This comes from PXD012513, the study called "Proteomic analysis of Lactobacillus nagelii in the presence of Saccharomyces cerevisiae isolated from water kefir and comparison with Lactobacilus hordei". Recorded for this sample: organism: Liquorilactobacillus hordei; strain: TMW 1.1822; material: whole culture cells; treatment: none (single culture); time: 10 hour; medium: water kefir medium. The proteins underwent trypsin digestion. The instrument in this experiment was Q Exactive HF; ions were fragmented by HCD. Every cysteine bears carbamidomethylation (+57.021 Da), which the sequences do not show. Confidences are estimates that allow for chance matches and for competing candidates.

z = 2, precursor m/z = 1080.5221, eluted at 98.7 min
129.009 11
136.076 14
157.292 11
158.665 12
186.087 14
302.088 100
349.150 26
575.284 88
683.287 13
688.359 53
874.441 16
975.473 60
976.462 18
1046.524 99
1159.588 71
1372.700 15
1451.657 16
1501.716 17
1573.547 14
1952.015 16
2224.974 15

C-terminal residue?
Arginine [R].

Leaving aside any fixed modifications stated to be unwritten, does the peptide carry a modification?
No, none.

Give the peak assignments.
m/z 575.28: y5
m/z 688.36: y6
m/z 874.44: y8
m/z 975.47: y9
m/z 1046.52: y10
m/z 1159.59: y11
m/z 1372.70: y13
m/z 186.09: b2
m/z 349.15: b3
m/z 136.08: immonium Y

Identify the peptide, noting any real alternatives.
ANYFYENVIATADLPTSDR (90%)

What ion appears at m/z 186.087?
It is b2 at m/z 186.087: the first 2 residues (AN), charge 1+.

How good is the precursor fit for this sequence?
Error in ppm: +5.8 (calculated m/z 1080.5158).